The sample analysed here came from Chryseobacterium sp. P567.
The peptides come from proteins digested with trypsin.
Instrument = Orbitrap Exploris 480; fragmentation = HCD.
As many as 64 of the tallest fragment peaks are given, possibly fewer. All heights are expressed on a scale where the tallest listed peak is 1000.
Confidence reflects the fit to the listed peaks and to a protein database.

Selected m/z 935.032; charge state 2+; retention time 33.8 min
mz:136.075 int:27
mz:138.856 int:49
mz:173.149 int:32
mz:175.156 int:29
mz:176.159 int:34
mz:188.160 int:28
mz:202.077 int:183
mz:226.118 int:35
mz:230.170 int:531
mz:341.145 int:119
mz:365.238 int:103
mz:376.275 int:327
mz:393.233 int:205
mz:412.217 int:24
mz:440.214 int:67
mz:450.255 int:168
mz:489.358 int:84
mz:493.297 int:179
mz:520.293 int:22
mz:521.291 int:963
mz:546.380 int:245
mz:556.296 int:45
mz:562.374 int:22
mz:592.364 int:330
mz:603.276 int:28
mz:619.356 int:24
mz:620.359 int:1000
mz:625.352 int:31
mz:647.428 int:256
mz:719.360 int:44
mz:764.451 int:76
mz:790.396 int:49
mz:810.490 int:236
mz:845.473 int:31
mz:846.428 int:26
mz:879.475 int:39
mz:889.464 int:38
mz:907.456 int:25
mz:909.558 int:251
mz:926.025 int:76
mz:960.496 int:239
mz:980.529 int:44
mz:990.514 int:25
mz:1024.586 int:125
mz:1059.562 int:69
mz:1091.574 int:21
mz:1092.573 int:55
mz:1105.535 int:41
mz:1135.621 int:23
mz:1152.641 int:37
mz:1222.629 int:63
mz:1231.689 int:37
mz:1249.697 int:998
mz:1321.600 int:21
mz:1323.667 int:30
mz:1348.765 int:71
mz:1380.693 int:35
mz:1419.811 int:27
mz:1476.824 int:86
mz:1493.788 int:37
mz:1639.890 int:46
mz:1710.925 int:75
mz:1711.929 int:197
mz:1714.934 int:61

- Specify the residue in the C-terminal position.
  Lysine (K).

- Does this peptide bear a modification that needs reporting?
  Yes, the peptide has a TMT 6/10/11-plex tag on the N-terminus and a TMT 6/10/11-plex tag on K13.

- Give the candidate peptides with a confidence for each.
  [TMT6plex]-YGAVPQDVYTGLK[TMT6plex]
Match confidence: confident, 99%
Next best: none

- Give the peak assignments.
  [(620.36, "b4"), (1249.70, "y9"), (521.29, "b3"), (230.17, "cleaved tag"), (592.36, "a4"), (376.28, "y1"), (647.43, "y4"), (909.56, "y6"), (546.38, "y3"), (960.50, "b7"), (810.49, "y5"), (393.23, "b1"), (493.30, "a3"), (450.26, "b2"), (1024.59, "y7"), (341.15, "internal PQD"), (365.24, "a1"), (1476.82, "y12"), (489.36, "y2"), (926.03, "prec-H2O++"), (1348.77, "y10"), (1059.56, "b8"), (440.21, "internal VPQD"), (1222.63, "b9"), (1152.64, "y8"), (1493.79, "b12"), (1231.69, "y9-H2O"), (226.12, "internal PQ"), (1380.69, "b11"), (625.35, "y9++"), (845.47, "b6"), (1323.67, "b10"), (603.28, "internal PQDVY"), (1419.81, "y11"), (136.08, "imm Y"), (1135.62, "y8-NH3")]